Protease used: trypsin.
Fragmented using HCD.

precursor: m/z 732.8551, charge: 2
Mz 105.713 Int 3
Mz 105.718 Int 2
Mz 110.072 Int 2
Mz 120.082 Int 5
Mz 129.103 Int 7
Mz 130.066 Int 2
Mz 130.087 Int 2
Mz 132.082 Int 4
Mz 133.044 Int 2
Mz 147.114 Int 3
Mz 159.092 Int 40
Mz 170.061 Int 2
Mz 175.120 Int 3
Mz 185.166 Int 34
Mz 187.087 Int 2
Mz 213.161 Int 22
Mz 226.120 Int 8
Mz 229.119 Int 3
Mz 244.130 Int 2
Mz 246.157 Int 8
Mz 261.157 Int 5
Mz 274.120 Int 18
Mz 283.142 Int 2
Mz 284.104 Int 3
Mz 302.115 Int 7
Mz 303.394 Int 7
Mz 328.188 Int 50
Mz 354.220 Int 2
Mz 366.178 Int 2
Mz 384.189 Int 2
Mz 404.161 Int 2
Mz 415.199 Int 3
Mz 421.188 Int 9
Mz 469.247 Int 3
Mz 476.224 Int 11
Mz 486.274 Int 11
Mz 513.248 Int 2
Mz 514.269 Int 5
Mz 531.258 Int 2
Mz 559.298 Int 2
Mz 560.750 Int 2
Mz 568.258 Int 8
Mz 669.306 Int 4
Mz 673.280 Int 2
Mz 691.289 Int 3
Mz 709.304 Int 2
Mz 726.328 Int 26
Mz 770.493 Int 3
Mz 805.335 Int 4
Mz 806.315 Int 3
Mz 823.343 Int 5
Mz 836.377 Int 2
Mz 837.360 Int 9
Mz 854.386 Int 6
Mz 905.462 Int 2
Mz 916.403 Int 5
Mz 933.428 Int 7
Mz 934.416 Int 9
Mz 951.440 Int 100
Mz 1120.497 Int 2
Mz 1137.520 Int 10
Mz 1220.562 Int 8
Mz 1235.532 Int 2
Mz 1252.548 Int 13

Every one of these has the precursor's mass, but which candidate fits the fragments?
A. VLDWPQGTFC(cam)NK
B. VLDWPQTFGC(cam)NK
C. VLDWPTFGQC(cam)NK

It's A: VLDWPQGTFC(cam)NK. Matches (b and y ions) = 14 for A, 12 for B and 11 for C.

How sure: 99%
Labelled peaks: 120.082: imm(F), 129.103: y1-H2O, 130.087: y1-NH3, 133.044: imm(C(cam)), 147.114: y1, 159.092: imm(W), 185.166: a2, 213.161: b2, 226.120: int PQ, 229.119: int LD, 244.130: y2-NH3, 261.157: y2, 274.120: int DW-CO, 283.142: int PQG, 302.115: int DW, 328.188: b3, 384.189: int PQGT, 404.161: y3-NH3, 415.199: int LDW, 421.188: y3, 476.224: y8²⁺, 486.274: a4, 514.269: b4, 531.258: int PQGTF, 560.750: y9-NH3²⁺, 568.258: y4, 669.306: y5, 691.289: int PQGTFC(cam), 709.304: y6-NH3, 726.328: y6, 836.377: y7-H2O, 837.360: y7-NH3, 854.386: y7, 933.428: y8-H2O, 934.416: y8-NH3, 951.440: y8, 1120.497: y9-NH3, 1137.520: y9, 1235.532: y10-NH3, 1252.548: y10